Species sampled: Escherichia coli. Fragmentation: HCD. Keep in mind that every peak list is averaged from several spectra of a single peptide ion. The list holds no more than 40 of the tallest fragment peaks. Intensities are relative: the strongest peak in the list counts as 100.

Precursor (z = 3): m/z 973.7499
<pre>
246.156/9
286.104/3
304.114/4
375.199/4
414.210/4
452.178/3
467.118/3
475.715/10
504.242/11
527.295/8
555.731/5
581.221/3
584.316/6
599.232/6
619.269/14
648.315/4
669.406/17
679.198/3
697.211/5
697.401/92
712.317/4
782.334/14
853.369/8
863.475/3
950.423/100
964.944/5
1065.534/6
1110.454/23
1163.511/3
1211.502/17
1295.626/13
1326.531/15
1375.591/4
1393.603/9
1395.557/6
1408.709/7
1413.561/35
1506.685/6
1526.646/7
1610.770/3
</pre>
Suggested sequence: REQLGLPS(ph)SDTEISDTC(cam)PAYDEEAR
Est. probability: 0.65
Close rivals: REQLGLPSS(ph)DTEISDTC(cam)PAYDEEAR, 0.35
Protein match: PEP-dependent dihydroxyacetone kinase, phosphoryl donor subunit DhaM (dhaM, P37349)
Residues: 132-156
Peak annotations for the leading candidate: y2 at 246.156 | int(SDT-H2O) at 286.104 | int(SDT) at 304.114 | y3 at 375.199 | b3 at 414.210 | int(PS(ph)SD) at 467.118 | y8 2+ at 475.715 | y4 at 504.242 | b4 at 527.295 | y9 2+ at 555.731 | b5 at 584.316 | y5 at 619.269 | b12-H3PO4 2+ at 648.315 | a6 at 669.406 | int(PS(ph)SDTE) at 697.211 | b6 at 697.401 | y6 at 782.334 | y7 at 853.369 | b8-H3PO4 at 863.475 | y8 at 950.423 | b10-H3PO4 at 1065.534 | y9 at 1110.454 | b10 at 1163.511 | y10 at 1211.502 | b12-H3PO4 at 1295.626 | y11 at 1326.531 | b12-H2O at 1375.591 | b12 at 1393.603 | y12-H2O at 1395.557 | b13-H3PO4 at 1408.709 | y12 at 1413.561 | b13 at 1506.685 | y13 at 1526.646 | b15-H3PO4 at 1610.770